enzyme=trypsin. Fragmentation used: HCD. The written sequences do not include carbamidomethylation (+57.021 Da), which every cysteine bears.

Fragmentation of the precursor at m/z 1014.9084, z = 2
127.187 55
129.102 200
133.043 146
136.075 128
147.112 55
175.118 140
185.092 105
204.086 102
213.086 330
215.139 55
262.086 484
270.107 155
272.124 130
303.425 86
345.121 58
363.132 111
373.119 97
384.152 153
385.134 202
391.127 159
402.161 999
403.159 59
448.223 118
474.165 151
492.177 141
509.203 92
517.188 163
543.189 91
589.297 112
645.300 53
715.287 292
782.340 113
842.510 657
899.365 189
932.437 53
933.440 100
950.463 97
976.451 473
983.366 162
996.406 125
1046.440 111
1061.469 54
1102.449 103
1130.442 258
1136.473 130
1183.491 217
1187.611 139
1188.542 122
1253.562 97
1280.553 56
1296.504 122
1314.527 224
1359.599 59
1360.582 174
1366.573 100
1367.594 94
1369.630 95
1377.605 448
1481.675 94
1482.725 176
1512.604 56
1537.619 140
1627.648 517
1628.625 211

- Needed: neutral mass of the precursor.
  Taking the proton mass 1.00728 off the m/z and then multiplying by 2 gives 2027.802 Da.

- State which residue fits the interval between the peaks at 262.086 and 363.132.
  The spacing of 101.046 matches threonine (T), whose residue mass is 101.048.

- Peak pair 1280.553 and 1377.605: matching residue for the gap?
  Observed 97.052, residue mass 97.053, matched to proline (P).

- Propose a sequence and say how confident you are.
  TCTECPPHFPSPTDPDGN
Reliability: 99%
Could also be: n/a

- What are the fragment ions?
  402.161 = y4+, 1627.648 = b14+, 262.086 = b2+, 1377.605 = y13+, 213.086 = int DP, 715.287 = y7+, 1130.442 = b9+, 1314.527 = b11+, 1183.491 = y11+, 385.134 = y4-NH3+, 899.365 = y9+, 1360.582 = y13-NH3+, 517.188 = y5+, 983.366 = b8+, 391.127 = int CTE, 270.107 = int PDG, 384.152 = y4-H2O+, 474.165 = b4-H2O+, 133.043 = immonium C(cam), 492.177 = b4+, 1537.619 = y14+, 1296.504 = b11-H2O+, 1046.440 = y10+, 363.132 = b3+, 185.092 = int PS, 1102.449 = a9+, 373.119 = int CTE-H2O, 1359.599 = y13-H2O+, 345.121 = b3-H2O+, 1512.604 = b13+, 1280.553 = y12+